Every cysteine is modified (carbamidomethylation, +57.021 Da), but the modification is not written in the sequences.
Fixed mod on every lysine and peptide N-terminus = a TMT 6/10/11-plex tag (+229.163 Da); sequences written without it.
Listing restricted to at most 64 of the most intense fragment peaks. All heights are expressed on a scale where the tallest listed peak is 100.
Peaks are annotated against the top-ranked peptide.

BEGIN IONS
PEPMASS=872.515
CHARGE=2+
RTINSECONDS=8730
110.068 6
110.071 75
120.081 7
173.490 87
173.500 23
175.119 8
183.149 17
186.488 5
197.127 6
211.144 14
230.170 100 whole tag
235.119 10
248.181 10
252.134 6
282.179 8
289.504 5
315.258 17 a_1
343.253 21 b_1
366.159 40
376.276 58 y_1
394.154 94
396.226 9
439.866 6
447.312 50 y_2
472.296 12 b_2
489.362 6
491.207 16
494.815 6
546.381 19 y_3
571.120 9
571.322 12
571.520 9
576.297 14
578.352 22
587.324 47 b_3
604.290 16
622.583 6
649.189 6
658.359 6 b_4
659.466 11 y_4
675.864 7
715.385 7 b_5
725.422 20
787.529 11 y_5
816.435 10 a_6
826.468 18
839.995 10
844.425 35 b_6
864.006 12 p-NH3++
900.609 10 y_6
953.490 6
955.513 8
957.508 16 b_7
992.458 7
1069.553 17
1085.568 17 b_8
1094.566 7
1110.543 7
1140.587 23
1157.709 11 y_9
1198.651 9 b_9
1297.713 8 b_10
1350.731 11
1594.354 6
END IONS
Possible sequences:
  LEDAGEIQLVAK (0.99)
Molecular formula: C72[13C]8H136N16[15N]2O24; Calculated monoisotopic mass: 1743.0184 Da; Matched intensity: 41%; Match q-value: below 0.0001

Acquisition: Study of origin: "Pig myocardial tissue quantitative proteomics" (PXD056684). The origin of the sample is Sus scrofa domesticus. Sample conditions: strain: Large White; material: myocardial tissue. The proteins had been digested by trypsin. Spectra were recorded on Orbitrap Fusion using HCD fragmentation.